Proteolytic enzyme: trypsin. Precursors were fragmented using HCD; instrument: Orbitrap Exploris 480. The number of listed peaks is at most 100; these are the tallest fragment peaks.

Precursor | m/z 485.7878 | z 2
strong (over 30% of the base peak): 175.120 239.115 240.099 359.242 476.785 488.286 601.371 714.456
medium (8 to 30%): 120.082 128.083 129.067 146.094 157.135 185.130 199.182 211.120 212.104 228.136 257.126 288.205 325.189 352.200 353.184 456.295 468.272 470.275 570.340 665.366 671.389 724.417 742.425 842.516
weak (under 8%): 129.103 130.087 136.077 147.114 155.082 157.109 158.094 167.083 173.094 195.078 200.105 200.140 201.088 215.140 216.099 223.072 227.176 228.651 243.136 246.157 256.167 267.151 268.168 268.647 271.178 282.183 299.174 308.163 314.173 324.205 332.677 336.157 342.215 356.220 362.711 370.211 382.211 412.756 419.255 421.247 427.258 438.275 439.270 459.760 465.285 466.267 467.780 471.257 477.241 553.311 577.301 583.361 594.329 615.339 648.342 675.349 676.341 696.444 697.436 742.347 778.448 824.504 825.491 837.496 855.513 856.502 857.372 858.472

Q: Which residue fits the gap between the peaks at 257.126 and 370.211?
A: The peaks are 113.085 apart, matching leucine or isoleucine (L/I) with residue mass 113.084.

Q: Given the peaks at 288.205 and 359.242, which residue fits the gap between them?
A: That is a gap of 71.037, so it matches alanine (A) (residue mass 71.037).

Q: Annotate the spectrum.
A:
175.120 y1
288.205 y2
359.242 y3
488.286 y4
601.371 y5
714.456 y6
842.516 y7
257.126 b2
370.211 b3
157.109 y1-H2O
158.094 y1-NH3
271.178 y2-NH3
470.275 y4-H2O
471.257 y4-NH3
583.361 y5-H2O
696.444 y6-H2O
824.504 y7-H2O
825.491 y7-NH3
412.756 y7-H2O^2+
239.115 b2-H2O
240.099 b2-NH3
352.200 b3-H2O
353.184 b3-NH3
465.285 b4-H2O
466.267 b4-NH3
594.329 b5-H2O
665.366 b6-H2O
778.448 b7-H2O
342.215 a3
476.785 prec-H2O^2+
157.135 internal AI-CO
173.094 internal EA-CO
185.130 internal AI
199.182 internal LL-CO
201.088 internal EA
215.140 internal LE-CO
227.176 internal LL
243.136 internal LE
314.173 internal LEA
356.220 internal LLE
427.258 internal LLEA

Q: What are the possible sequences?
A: {"QQLLEAIR": "99%"}

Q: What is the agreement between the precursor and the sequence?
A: theoretical_mz=485.7876; error=+0.3 ppm.

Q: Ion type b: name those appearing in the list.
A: b2 and b3.